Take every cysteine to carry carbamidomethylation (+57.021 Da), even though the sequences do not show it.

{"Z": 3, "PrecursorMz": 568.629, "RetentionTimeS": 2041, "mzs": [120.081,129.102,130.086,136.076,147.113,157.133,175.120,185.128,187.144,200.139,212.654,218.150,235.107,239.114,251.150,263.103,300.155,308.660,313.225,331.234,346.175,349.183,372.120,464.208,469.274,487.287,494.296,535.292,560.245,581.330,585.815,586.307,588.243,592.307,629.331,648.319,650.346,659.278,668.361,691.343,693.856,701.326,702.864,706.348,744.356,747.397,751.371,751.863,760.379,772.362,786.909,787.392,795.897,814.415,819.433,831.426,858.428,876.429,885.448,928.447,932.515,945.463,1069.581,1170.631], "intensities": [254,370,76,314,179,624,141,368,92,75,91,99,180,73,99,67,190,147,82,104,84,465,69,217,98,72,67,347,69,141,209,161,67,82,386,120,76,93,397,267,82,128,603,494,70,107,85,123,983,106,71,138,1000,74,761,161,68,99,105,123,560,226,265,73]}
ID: IADFSTHLINKDSSR [0.99]
Modified residues: none
Molecular formula: C73H118N22O25
Calculated monoisotopic mass: 1702.8638 Da
Intensity explained: 66%
Cleavages seen: 13 of 14
Observed mass: 1702.865 Da
Explained peaks:
ion	m/z
imm. F	120.081
a2	157.133
y1	175.120
b2	185.128
int(FS)	235.107
int(TH)	239.114
int(HL)	251.150
int(DF)	263.103
b3	300.155
y3	349.183
y4	464.208
y9++	535.292
y10++	585.815
y5	592.307
y11++	629.331
y12-H2O++	693.856
y12++	702.864
y6	706.348
y13-H2O++	751.371
y13-NH3++	751.863
y13++	760.379
b7	772.362
y14++	795.897
y7	819.433
b8	885.448
y8	932.515
y9	1069.581
y10	1170.631

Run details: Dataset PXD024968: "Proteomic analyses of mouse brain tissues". The sample was prepared from Mus musculus. Enzyme used for proteolysis: trypsin. Acquisition: HCD on Q Exactive HF.